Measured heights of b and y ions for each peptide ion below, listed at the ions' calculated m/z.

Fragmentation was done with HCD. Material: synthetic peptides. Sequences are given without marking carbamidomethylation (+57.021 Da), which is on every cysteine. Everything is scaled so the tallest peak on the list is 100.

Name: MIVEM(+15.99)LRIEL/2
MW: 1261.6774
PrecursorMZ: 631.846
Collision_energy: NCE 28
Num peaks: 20
132.102 5 y1
245.132 51 b2
261.145 2 y2
344.200 8 b3
374.229 2 y3
445.235 5 b7²⁺
460.250 2 y7²⁺
473.243 3 b4
501.777 2 b8²⁺
509.784 9 y8²⁺
530.330 10 y4
566.299 5 b9²⁺
620.278 3 b5
643.414 14 y5
790.449 20 y6
889.463 9 b7
919.492 51 y7
1002.547 8 b8
1018.560 100 y8
1131.644 12 y9

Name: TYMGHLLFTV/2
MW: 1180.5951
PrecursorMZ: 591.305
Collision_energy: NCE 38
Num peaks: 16
110.071 39 H immonium
118.086 54 y1
219.134 100 y2
265.118 37 b2
295.623 2 b5²⁺
352.165 4 b6²⁺
366.202 2 y3
396.159 1 b3
453.180 2 b4
590.239 78 b5
703.323 97 b6
729.429 3 y6
786.451 2 y7
816.407 46 b7
917.491 4 y8
963.476 8 b8

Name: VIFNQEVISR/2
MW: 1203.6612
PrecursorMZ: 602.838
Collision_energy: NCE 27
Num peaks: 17
175.119 3 y1
213.160 30 b2
262.151 11 y2
360.228 4 b3
366.206 2 y6²⁺
375.235 11 y3
423.227 2 y7²⁺
474.303 10 y4
496.762 21 y8²⁺
553.304 5 y9²⁺
602.330 3 b5
603.346 26 y5
731.405 21 y6
830.441 1 b7
845.448 33 y7
992.516 100 y8
1105.600 3 y9

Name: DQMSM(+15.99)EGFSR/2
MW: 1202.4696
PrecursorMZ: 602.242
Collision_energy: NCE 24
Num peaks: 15
175.119 5 y1
244.093 100 b2
262.151 12 y2
375.133 13 b3
409.219 5 y3
462.165 7 b4
466.241 14 y4
480.699 17 y8²⁺
544.729 5 y9²⁺
595.283 19 y5
609.201 3 b5
742.319 16 y6
795.265 2 b7
829.351 82 y7
960.391 81 y8

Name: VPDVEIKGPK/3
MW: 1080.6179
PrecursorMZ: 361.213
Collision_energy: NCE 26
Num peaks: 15
147.113 4 y1
197.128 1 b2
244.166 3 y2
271.687 9 y5²⁺
301.187 20 y3
312.155 10 b3
385.742 7 y7²⁺
429.282 11 y4
443.256 15 y8²⁺
491.782 100 y9²⁺
540.266 1 b5
542.366 12 y5
671.409 23 y6
770.477 23 y7
885.504 27 y8

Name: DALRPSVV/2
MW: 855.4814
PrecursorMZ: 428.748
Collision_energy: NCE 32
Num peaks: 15
118.086 84 y1
187.071 27 b2
217.155 9 y2
228.632 2 b4²⁺
277.158 3 b5²⁺
300.155 4 b3
304.187 1 y3
320.674 2 b6²⁺
401.239 11 y4
456.257 42 b4
557.341 29 y5
640.341 100 b6
670.425 82 y6
739.410 48 b7
741.462 3 y7

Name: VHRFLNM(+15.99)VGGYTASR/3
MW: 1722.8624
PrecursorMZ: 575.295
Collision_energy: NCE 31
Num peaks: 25
175.119 6 y1
237.135 9 b2
262.151 2 y2
299.153 2 y5²⁺
327.198 3 b5²⁺
333.188 4 y3
384.219 28 b6²⁺
393.236 3 b3
434.236 15 y4
457.737 74 b7²⁺
507.271 10 b8²⁺
535.782 7 b9²⁺
540.304 2 b4
564.293 4 b10²⁺
597.299 8 y5
653.388 6 b5
654.321 23 y6
711.342 100 y7
744.375 16 y13²⁺
767.431 12 b6
810.410 18 y8
812.904 6 y14²⁺
914.466 7 b7
957.446 1 y9
1071.489 1 y10

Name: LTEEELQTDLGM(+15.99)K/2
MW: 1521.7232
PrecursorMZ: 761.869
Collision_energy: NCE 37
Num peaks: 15
147.113 42 y1
215.139 70 b2
294.148 36 y2
344.182 12 b3
351.170 100 y3
464.254 83 y4
473.224 20 b4
579.281 33 y5
602.267 17 b5
680.328 65 y6
808.387 29 y7
921.471 36 y8
944.457 6 b8
1050.514 17 y9
1179.556 15 y10

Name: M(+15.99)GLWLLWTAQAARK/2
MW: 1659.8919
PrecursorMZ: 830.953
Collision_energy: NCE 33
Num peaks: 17
147.113 8 y1
205.064 28 b2
318.148 62 b3
445.288 8 y4
504.228 25 b4
573.347 9 y5
579.343 4 y10²⁺
617.312 26 b5
644.384 18 y6
672.383 5 y11²⁺
730.396 7 b6
745.432 45 y7
916.475 11 b7
931.511 100 y8
1044.595 79 y9
1157.679 51 y10
1343.758 47 y11

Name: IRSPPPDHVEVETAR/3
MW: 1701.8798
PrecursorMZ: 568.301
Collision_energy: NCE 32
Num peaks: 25
175.119 8 y1
227.642 6 b4²⁺
270.192 6 b2
276.169 4 b5²⁺
347.204 8 y3
357.224 6 b3
382.208 2 b7²⁺
450.738 100 b8²⁺
470.746 22 y8²⁺
476.246 12 y4
500.272 22 b9²⁺
564.793 25 b10²⁺
575.315 27 y5
614.328 6 b11²⁺
625.312 10 y11²⁺
673.839 6 y12²⁺
678.849 4 b12²⁺
704.357 92 y6
717.355 4 y13²⁺
763.410 71 b7
803.426 47 y7
900.469 6 b8
940.485 4 y8
1055.512 4 y9
1152.564 4 y10

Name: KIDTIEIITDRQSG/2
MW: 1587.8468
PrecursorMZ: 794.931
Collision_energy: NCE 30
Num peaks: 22
242.186 19 b2
291.130 4 y3
357.213 35 b3
447.231 38 y4
458.261 8 b4
562.258 12 y5
571.345 19 b5
649.869 5 b11²⁺
663.306 49 y6
700.388 14 b6
713.899 5 b12²⁺
757.415 5 b13²⁺
776.390 64 y7
813.472 18 b7
889.474 56 y8
926.556 8 b8
1018.516 100 y9
1131.600 35 y10
1142.630 5 b10
1232.648 32 y11
1347.675 52 y12
1460.759 14 y13

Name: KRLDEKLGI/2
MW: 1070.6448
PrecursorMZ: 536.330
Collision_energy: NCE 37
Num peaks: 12
132.102 38 y1
189.123 38 y2
285.203 9 b2
302.207 10 y3
385.730 56 b6²⁺
442.272 95 b7²⁺
470.782 37 b8²⁺
472.282 19 y8²⁺
513.314 65 b4
642.357 42 b5
770.452 100 b6
883.536 11 b7